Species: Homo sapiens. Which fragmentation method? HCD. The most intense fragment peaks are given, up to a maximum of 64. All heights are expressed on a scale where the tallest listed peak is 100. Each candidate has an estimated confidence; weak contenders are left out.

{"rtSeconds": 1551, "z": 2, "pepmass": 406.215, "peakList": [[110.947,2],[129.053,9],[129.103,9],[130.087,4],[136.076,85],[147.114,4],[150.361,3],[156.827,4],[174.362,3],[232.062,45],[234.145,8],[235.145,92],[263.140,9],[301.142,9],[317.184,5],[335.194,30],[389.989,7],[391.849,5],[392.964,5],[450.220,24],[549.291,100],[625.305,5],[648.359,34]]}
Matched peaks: y1-18 = 129.10, y1-17 = 130.09, immonium Y = 136.08, y1 = 147.11, y2 = 234.15, a2 = 235.15, b2 = 263.14, y3-18 = 317.18, y3 = 335.19, y4 = 450.22, y5 = 549.29, y6 = 648.36
Suggested sequence: YVVN[Deamidated]TSK (prob. 0.99)
Formula: C36H58N8O13
Matched intensity: 81%
Backbone bonds with an ion: 6 of 6
Source protein: E3 ubiquitin-protein ligase TRIM36 (TRIM36, Q9NQ86)
Residues whose order the peaks leave open: none